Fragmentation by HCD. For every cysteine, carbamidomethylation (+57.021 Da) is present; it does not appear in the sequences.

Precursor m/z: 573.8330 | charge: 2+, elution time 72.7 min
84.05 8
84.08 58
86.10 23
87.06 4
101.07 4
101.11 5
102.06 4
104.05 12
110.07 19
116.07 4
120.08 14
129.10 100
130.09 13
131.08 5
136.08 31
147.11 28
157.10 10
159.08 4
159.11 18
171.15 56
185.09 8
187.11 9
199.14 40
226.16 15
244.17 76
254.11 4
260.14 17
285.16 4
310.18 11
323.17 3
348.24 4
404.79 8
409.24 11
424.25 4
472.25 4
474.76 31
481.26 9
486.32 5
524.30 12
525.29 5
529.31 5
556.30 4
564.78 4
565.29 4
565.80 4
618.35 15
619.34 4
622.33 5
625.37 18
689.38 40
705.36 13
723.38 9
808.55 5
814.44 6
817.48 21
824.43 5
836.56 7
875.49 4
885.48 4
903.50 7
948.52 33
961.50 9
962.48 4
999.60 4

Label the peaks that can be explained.
y1 +K 147.11; y2 +P 244.17; y6 618.35; y7 +A 689.38; y8 +K 817.48; y8^2 409.24; y9 +M 948.52; y9^2 474.76; y10^2 +V 524.30; b2 +VV 199.14; b9 903.50; y1-H2O 129.10; y1-NH3 130.09; y2-H2O 226.16; a2 171.15; internal-AS-CO 131.08; internal-AS 159.08; internal-MK 260.14; immonium K-NH3 84.08; immonium L/I 86.10; immonium K 101.11; immonium M 104.05

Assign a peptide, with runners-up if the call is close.
1. VVMKASSSLPK - secure

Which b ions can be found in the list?
b2 and b9.